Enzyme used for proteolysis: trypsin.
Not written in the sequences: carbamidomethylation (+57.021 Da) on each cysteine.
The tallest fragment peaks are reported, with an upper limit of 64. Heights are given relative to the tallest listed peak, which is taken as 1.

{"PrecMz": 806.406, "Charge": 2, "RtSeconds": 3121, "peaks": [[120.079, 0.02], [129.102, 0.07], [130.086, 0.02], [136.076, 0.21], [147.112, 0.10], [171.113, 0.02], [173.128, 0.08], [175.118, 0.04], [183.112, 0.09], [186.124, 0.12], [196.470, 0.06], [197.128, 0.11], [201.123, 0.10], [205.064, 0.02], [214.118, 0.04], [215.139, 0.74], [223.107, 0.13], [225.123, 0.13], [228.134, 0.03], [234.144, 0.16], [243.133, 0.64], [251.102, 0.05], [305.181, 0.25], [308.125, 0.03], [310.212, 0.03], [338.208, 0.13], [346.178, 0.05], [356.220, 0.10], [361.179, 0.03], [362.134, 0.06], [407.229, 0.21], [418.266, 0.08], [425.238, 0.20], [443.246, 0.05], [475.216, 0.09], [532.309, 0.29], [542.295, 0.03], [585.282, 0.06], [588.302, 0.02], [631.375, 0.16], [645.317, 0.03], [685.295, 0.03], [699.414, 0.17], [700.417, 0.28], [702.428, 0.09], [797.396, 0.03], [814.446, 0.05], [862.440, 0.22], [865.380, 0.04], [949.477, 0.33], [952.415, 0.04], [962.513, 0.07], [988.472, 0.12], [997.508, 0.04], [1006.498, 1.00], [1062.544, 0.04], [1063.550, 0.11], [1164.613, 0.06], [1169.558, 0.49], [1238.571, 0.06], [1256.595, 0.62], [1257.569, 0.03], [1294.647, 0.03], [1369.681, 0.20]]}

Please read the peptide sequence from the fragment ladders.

A neutral mass of 1610.797 Da follows from the precursor at m/z 806.406 with charge 2+.

For the y series, read from the C-terminus and start from water plus a proton (19.018):
y1 147.112: +128.094 = K
y2 234.144: +87.032 = S
y3 305.181: +71.037 = A
y4 418.266: +113.085 = L/I
y5 532.309: +114.043 = N
y6 631.375: +99.066 = V
y8 862.440: +231.065 = maybe A + C(+57.02); order not shown
y9 949.477: +87.037 = S
y10 1006.498: +57.021 = G
y11 1169.558: +163.060 = Y
y12 1256.595: +87.037 = S
y13 1369.681: +113.086 = L/I
The last y ion falls 242.12 short of MH+, which corresponds to maybe E + L/I, or K + N; order not shown

Reading the b ions from the N-terminus, with a proton (1.007) as the start:
b2 243.133: +242.126 = maybe E + L/I, or K + N; order not shown
b3 356.220: +113.087 = L/I
b4 443.246: +87.026 = S

Result: (242.126 Da)LSYGS(231.065 Da)VNLASK, incomplete where a mass is shown. I and L are not distinguished.

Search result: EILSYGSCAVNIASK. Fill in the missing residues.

Gap 242.126 -> EI (242.127)
Gap 231.065 -> C[+57.0215]A (231.068)
The whole peptide comes to 1610.797 Da, against 1610.797 measured.

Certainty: confident, 99%
Peaks accounted for:
ion	m/z
y1	147.112
y2	234.144
y3	305.181
y4	418.266
y5	532.309
y6	631.375
y8	862.440
y9	949.477
y10	1006.498
y11	1169.558
y11++	585.282
y12	1256.595
y13	1369.681
b2	243.133
b3	356.220
b4	443.246
y1-H2O	129.102
y1-NH3	130.086
y12-H2O	1238.571
b2-H2O	225.123
b3-H2O	338.208
b4-H2O	425.238
b5-H2O	588.302
b6-H2O	645.317
a2	215.139
parent-H2O++	797.396
int. AV	171.113
int. LS-CO	173.128
int. LS-H2O	183.112
int. VN-CO	186.124
int. LS	201.123
int. VN	214.118
int. SY-CO	223.107
int. NI	228.134
int. SY	251.102
int. SYG	308.125
immonium Y	136.076